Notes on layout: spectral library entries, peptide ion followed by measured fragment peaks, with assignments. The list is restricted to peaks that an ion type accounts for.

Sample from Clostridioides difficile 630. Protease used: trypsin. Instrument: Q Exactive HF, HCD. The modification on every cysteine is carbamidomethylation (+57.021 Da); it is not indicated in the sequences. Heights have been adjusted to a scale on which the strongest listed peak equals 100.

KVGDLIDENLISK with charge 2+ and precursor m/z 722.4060
129.103	100 "y1-H2O"
130.086	10 "y1-NH3"
147.113	20 "y1"
211.145	2 "b2-NH3"
216.134	4 "y2-H2O"
228.171	5 "b2"
234.145	38 "y2"
286.140	3 "int. GDL"
347.229	4 "y3"
400.216	4 "b4"
626.383	4 "b6"
703.406	4 "y6"
713.886	4 "p-NH3 2+"
741.417	3 "b7"
818.424	12 "y7"
931.509	5 "y8"
967.473	4 "b9-NH3"
984.498	17 "b9"
1044.591	4 "y9"
1069.587	3 "a10"
1097.595	16 "b10"
1210.669	3 "b11"
1216.651	27 "y11"
1315.709	5 "y12"
Chance of being right: 0.99

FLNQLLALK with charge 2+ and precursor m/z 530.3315
120.081	100 "Imm-F"
129.102	7 "y1-H2O"
130.086	3 "y1-NH3"
147.113	9 "y1"
233.165	41 "a2"
243.109	8 "int. NQ"
260.197	4 "y2"
261.158	4 "b2"
331.234	9 "y3"
356.192	14 "int. LNQ"
444.317	8 "y4"
469.275	3 "int. LNQL"
557.400	4 "y5"
668.440	2 "y6-NH3"
799.504	25 "y7"
912.587	3 "y8"
Chance of being right: 0.99